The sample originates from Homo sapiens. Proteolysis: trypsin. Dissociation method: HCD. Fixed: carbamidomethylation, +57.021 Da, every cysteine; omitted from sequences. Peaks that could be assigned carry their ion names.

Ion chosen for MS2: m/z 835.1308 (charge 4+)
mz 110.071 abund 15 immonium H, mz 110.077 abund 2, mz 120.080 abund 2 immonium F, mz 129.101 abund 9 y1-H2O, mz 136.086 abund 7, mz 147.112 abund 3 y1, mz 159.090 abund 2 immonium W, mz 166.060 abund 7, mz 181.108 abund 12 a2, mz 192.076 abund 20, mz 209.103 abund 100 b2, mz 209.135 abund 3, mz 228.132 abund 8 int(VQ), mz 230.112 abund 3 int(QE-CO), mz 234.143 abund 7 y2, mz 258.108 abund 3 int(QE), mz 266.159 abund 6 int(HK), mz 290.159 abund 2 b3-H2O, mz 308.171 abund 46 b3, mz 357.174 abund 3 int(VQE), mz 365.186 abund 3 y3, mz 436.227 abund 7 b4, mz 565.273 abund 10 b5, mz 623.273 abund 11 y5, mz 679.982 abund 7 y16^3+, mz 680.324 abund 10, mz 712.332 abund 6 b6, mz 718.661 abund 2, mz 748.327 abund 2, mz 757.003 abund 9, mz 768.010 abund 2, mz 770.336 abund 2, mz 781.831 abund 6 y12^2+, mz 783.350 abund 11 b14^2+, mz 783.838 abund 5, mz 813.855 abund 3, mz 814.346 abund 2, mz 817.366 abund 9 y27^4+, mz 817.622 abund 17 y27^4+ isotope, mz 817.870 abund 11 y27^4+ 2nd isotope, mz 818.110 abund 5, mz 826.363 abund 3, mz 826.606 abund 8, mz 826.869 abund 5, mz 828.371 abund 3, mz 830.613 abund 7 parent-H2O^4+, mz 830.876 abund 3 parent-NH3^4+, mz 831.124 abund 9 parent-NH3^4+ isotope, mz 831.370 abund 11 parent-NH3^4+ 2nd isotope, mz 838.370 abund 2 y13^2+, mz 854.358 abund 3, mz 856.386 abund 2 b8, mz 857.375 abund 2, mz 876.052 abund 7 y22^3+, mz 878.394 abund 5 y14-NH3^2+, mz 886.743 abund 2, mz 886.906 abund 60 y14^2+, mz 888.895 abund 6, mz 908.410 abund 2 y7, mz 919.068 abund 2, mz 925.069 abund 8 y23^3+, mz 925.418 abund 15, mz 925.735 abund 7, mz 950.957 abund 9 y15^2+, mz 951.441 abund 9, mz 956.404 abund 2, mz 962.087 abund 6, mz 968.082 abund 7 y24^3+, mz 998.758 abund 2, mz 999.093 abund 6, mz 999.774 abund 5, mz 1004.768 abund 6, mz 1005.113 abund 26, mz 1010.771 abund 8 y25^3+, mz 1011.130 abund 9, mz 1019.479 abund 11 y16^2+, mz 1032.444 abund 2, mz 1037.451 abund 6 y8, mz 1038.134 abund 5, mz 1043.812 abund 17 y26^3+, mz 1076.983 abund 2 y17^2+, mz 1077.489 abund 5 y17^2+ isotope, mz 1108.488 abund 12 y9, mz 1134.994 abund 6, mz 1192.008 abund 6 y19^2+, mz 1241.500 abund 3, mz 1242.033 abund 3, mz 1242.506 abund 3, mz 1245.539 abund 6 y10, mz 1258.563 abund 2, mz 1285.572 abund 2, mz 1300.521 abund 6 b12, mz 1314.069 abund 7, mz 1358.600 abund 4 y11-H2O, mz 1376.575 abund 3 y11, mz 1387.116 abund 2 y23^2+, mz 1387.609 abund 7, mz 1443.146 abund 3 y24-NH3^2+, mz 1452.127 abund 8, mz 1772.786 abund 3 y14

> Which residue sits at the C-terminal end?
Lysine, i.e. K.

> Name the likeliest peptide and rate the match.
AHVQEFGSVDDDHKPIWMHAEEREEMSK (firm)